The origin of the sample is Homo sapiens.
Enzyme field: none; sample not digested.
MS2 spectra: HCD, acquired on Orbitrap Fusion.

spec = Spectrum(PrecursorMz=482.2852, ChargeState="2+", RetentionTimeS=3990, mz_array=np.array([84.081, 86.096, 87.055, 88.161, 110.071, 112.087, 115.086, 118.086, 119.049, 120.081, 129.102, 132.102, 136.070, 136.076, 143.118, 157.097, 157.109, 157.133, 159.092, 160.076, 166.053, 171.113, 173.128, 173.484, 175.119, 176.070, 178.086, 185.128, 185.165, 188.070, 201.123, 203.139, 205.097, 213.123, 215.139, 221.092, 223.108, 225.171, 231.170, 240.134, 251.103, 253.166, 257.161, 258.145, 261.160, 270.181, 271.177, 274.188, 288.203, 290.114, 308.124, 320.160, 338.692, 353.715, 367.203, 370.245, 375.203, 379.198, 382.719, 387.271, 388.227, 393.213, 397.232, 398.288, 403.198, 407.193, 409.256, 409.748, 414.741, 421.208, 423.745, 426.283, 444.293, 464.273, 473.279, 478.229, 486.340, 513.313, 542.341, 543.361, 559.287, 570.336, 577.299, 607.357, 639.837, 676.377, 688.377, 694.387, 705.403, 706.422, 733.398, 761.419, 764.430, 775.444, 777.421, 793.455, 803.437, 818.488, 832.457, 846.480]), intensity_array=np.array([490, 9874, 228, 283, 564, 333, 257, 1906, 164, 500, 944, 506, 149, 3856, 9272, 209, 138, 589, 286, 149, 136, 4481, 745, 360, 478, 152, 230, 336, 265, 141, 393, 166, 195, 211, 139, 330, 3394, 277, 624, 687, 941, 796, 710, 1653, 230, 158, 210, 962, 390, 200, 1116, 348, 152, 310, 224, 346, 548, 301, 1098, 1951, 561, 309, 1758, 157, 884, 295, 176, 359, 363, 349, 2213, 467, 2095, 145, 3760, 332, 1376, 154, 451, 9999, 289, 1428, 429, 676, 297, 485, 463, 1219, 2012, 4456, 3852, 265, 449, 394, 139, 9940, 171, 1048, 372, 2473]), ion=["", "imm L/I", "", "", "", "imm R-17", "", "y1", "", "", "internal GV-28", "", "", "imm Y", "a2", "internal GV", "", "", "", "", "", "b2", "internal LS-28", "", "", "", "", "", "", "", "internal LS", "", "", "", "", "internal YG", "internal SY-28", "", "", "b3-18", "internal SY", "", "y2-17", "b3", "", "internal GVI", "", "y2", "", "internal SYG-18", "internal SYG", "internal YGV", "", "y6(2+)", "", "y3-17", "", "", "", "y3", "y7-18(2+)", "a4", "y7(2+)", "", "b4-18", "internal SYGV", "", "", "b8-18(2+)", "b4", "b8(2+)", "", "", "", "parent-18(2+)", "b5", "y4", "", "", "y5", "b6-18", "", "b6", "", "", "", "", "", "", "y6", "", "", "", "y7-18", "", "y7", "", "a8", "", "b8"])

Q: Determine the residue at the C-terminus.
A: That is valine (V).

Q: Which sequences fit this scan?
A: GLSYGVIRV
How sure: very high, 99%
Probably mixed in: RLGVSGYLV [z=2] - y2 231.170 | b4 426.283 | b5 513.313 | b6 570.336 | b7 733.398